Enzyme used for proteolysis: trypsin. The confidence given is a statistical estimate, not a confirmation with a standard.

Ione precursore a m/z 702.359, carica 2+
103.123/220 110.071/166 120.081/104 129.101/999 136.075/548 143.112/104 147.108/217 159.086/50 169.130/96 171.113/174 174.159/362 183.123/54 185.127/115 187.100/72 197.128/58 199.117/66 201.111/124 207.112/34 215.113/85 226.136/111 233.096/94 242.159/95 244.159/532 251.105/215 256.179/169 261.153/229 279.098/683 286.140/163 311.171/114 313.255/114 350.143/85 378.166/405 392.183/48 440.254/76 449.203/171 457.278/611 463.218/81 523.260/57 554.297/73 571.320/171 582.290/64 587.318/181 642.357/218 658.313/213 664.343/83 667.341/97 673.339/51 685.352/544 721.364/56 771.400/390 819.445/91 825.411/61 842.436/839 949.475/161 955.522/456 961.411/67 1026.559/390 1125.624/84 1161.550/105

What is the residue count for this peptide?
It has 13 residues.

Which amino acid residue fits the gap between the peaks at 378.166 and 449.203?
Difference 71.037, in line with alanine (A) (residue mass 71.037).

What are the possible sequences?
1) YDVALAEANPVNK: 99%

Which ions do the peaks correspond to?
129.10  y1-H2O
136.08  Imm-Y
171.11  internal-VA
185.13  internal-AL
197.13  internal-PV
251.11  a2
261.15  y2
279.10  b2
286.14  internal-DVA
311.17  internal-NPV
378.17  b3
440.25  y4-NH3
449.20  b4
457.28  y4
554.30  y5-NH3
571.32  y5
642.36  y6
771.40  y7
825.41  y8-NH3
842.44  y8
955.52  y9
1026.56  y10
1125.62  y11

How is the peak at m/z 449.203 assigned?
For m/z 449.203, the assignment is b4: the first 4 residues (YDVA), charge 1+.